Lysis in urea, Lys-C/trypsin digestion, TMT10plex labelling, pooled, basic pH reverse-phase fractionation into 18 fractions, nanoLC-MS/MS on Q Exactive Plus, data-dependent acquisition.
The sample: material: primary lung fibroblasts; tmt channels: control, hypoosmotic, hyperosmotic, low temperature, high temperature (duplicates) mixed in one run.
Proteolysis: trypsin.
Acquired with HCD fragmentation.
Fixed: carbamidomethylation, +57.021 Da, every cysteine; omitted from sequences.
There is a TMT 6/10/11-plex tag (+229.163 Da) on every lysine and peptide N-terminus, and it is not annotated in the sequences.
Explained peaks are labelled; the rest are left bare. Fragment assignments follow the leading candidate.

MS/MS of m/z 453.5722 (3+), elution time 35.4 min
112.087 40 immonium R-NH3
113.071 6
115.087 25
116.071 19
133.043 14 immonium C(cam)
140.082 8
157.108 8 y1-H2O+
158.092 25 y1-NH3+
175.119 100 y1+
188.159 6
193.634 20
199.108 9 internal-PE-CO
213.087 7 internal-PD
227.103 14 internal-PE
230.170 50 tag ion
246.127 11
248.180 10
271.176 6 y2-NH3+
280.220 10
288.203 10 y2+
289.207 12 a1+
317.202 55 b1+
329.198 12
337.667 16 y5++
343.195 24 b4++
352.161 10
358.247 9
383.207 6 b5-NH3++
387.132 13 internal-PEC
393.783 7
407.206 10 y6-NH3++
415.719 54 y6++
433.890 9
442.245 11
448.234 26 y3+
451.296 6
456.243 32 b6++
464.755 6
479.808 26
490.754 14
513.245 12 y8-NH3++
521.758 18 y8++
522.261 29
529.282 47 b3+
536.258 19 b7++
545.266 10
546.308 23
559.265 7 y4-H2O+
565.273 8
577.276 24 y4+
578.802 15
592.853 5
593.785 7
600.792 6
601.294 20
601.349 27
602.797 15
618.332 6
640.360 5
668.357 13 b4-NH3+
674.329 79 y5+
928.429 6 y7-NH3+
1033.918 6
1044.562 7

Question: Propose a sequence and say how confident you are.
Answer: SPDRPECIR, confident

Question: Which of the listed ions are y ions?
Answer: y1, y2, y3, y4, y5, y6 and y8.

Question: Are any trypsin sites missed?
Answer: It has none.

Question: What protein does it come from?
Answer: Mediator of RNA polymerase II transcription subunit 13 (Med13, Q5SWW4), residues 1747 to 1755.

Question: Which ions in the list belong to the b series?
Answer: b1, b3, b4, b6 and b7.